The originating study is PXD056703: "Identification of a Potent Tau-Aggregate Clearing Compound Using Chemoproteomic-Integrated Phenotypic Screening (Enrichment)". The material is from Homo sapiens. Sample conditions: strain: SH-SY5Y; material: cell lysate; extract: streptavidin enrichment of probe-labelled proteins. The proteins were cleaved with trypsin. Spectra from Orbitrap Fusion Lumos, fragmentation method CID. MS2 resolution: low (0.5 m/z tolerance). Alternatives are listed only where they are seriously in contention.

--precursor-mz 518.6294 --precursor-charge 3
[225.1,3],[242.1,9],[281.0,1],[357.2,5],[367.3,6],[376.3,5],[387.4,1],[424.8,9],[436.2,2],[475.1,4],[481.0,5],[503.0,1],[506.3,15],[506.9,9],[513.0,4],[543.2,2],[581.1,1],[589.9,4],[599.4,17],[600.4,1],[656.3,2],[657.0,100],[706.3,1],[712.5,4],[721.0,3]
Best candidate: IQDWYDK(tmt)K(tmt) (near certain)
Modifications: a TMT 6/10/11-plex tag on K7 and a TMT 6/10/11-plex tag on K8
Elemental formula: C67[13C]8H114N14[15N]2O19
Monoisotopic mass: 1552.8655 Da
Mass error: +0.5 ppm
Bonds covered: 7 of 7
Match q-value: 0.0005
Protein match: Keratin, type I cytoskeletal 9 (KRT9, P35527)
Residues: 185-192
Neutral mass: 1552.866 Da
Peak annotations:
[225.1,3] b2-NH3,[242.1,9] b2,[281.0,1] ?,[357.2,5] b3,[367.3,6] y2^2,[376.3,5] y1,[387.4,1] ?,[424.8,9] y3^2,[436.2,2] ?,[475.1,4] ?,[481.0,5] y7^3,[503.0,1] ?,[506.3,15] y4^2,[506.9,9] ?,[513.0,4] ?,[543.2,2] b4,[581.1,1] ?,[589.9,4] b7^2,[599.4,17] y5^2,[600.4,1] ?,[656.3,2] ?,[657.0,100] y6^2,[706.3,1] b5,[712.5,4] ?,[721.0,3] y7^2